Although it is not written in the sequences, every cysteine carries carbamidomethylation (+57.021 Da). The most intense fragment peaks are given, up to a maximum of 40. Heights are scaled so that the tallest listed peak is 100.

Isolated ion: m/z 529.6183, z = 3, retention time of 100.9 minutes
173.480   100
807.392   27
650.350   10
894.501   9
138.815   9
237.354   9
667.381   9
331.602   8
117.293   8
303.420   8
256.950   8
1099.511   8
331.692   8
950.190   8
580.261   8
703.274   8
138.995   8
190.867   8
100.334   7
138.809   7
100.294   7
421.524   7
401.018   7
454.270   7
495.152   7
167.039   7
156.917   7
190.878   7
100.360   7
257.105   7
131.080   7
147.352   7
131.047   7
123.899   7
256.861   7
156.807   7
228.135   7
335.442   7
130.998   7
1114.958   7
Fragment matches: {"580.26": "y4", "807.39": "y7 +GGL", "454.27": "b4", "667.38": "b6 +VN", "894.50": "b9 +IGG", "650.35": "b6-NH3"}
Candidate: KDPIVNIGGLCCIK (good, 90%)
PTMs: only the fixed ones | Chemical formula: C68H119N19O20S2 | Error: +0.7 ppm | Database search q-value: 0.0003 | Protein match: Tryptophanase (tnaA, Q729Z3) | Position in protein: 261-274 | Measured neutral mass: 1585.833 Da | Residues whose order the peaks leave open: K1-I4, V5-N6, C11-K14

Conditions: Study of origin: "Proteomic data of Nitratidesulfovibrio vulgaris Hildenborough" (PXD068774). Organism of origin: Nitratidesulfovibrio vulgaris str. Hildenborough. Sample conditions: strain: Hildenborough DSM 644; material: whole cell pellet; treatment: no sulfamethoxazole; dose: 0 µM; medium: hydrogen, acetate, sulfate; time: day 31, late stationary phase; extract: tryptic digest of crude extract. Cleavage enzyme: trypsin. Spectra were acquired by HCD fragmentation; the instrument was Orbitrap Fusion.